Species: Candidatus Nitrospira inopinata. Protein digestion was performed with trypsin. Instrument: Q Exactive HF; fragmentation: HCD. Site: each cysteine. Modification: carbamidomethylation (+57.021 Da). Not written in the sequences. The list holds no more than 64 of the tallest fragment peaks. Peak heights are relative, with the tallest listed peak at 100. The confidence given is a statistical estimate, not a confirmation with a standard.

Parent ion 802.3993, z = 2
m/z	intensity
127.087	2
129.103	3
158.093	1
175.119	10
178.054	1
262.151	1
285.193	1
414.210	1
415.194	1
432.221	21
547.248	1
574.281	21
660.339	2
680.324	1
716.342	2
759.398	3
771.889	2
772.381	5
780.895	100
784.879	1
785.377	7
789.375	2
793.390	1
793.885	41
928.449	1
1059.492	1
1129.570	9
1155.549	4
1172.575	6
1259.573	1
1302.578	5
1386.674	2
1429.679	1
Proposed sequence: IK[Carbamyl]GDAMREIDQER, low; [Carbamyl]-IKGDAMREIDQER, low
The peaks do not settle the modification site.
Precursor neutral mass: 1602.784 Da
Explained peaks, assuming the first: {"793.885": "parent-NH3++", "432.221": "y3", "574.281": "y9++", "175.119": "y1", "1172.575": "b10", "1302.578": "y11-NH3", "1155.549": "b10-NH3", "789.375": "y6", "660.339": "y5", "547.248": "y4", "414.210": "y3-H2O", "928.449": "y7-NH3", "158.093": "y1-NH3", "1429.679": "b12", "793.390": "parent-H2O++", "285.193": "b2", "1059.492": "y8-NH3", "415.194": "y3-NH3"}